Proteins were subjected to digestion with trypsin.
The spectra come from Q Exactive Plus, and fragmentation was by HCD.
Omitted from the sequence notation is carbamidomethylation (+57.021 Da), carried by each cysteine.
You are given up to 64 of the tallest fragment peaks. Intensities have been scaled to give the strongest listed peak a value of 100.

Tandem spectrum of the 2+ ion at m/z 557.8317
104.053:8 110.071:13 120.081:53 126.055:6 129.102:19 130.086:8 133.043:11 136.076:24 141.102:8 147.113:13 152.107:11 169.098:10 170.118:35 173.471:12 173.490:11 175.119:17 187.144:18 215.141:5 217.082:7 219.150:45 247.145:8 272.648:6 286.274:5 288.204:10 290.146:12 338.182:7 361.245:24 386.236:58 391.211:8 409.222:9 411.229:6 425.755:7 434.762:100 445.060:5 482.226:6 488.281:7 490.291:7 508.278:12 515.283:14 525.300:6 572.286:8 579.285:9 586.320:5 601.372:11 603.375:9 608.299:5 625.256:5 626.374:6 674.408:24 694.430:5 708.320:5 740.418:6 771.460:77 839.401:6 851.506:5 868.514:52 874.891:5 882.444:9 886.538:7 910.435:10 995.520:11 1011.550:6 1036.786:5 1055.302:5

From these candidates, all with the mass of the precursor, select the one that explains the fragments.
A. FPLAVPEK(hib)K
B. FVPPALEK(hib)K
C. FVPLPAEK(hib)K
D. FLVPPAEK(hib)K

Which one? B, FVPPALEK(hib)K. Ion types: b and y; matched: 3 for A, 10 for B, 8 for C and 3 for D.

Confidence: 90%
Labelled peaks: imm. F = 120.08, y1-H2O = 129.10, y1-NH3 = 130.09, internal PA-CO = 141.10, y1 = 147.11, internal PA = 169.10, a2 = 219.15, b2 = 247.15, y2 = 361.25, y6 2+ = 386.24, y7-H2O 2+ = 425.76, y7 2+ = 434.76, y3 = 490.29, internal PPALE = 508.28, y4 = 603.38, y5 = 674.41, y6 = 771.46, y7 = 868.51